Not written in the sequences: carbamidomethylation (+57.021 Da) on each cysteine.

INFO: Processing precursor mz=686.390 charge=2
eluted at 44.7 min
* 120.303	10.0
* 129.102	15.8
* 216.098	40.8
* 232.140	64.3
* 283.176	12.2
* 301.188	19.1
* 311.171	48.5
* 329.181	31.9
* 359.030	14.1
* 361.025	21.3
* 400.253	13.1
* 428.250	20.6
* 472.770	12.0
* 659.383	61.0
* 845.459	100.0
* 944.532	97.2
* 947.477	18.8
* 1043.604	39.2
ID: GASLVVWAIKDGR, probability 0.99
Theoretical neutral mass: 1370.7670 Da
Explained intensity: 86%
Bonds covered: 6 of 12
Source protein: Glutamate synthase (NADPH) small chain GltD (gltD, A0A0H3CCY2)
Taxon: Caulobacter vibrioides
Order taken from the database: G1-S3, A8-D11, G12-R13
Fragment annotation: 232.140 is y(2) +GR; 659.383 is y(6); 845.459 is y(7) +W; 944.532 is y(8) +V; 472.770 is y(8)(2+); 1043.604 is y(9) +V; 216.098 is b(3) +GAS; 329.181 is b(4) +L; 428.250 is b(5) +V; 311.171 is b(4)-H2O; 301.188 is a(4); 400.253 is a(5)

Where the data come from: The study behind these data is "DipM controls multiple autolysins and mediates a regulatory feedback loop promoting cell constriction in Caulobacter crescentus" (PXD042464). The sample material stems from Caulobacter vibrioides. Recorded for this sample: strain: NA1000 derivative; material: cells; extract: anti-FLAG co-immunoprecipitation after formaldehyde crosslinking. Protease for the digest: trypsin. Instrument used: Q Exactive Plus. Fragmentation used: HCD.